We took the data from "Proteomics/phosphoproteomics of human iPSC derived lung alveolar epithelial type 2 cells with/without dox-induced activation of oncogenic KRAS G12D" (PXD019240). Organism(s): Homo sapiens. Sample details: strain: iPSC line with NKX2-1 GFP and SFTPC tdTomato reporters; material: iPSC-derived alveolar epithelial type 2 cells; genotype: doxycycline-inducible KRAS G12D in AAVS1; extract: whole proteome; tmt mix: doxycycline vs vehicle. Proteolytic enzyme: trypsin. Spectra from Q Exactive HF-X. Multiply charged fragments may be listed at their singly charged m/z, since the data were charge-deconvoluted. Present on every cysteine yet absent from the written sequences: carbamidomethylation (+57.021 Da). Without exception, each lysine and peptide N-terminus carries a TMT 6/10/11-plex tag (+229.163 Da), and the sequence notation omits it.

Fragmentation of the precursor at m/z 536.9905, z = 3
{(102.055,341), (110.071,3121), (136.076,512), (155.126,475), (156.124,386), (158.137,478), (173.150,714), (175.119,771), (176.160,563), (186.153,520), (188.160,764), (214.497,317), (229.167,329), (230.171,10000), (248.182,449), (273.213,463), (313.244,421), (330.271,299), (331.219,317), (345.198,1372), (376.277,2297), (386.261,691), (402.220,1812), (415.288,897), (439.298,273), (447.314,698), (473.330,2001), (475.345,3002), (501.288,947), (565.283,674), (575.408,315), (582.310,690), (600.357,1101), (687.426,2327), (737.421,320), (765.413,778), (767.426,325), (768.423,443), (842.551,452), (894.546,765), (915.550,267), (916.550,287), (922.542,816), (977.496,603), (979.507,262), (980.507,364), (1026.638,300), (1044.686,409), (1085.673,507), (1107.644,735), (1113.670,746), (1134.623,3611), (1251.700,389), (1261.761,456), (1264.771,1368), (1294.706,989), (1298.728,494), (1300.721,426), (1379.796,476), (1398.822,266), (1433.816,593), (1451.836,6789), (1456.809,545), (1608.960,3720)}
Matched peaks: 376.277 y1+ +K; 475.345 y2+ +V; 687.426 y4+ +PD; 1044.686 y5+ +K; 1264.771 y7+ +GY; 345.198 b1+ +D; 402.220 b2+ +G; 565.283 b3+ +Y; 922.542 b4+ +K; 1134.623 b6+ +PD; 894.546 a4+; 1608.960 precursor+; 136.076 immonium Y; 230.171 intact tag
Rank 1: DGYKPDVK - almost certain, 99%
Elemental formula: C65[13C]12H124N13[15N]3O20 | Theoretical neutral mass: 1607.9491 Da | Explained intensity: 47% | Protein match: U4/U6.U5 tri-snRNP-associated protein 1 (SART1, O43290) | Protein positions: 702-709 | Precursor neutral mass: 1607.950 Da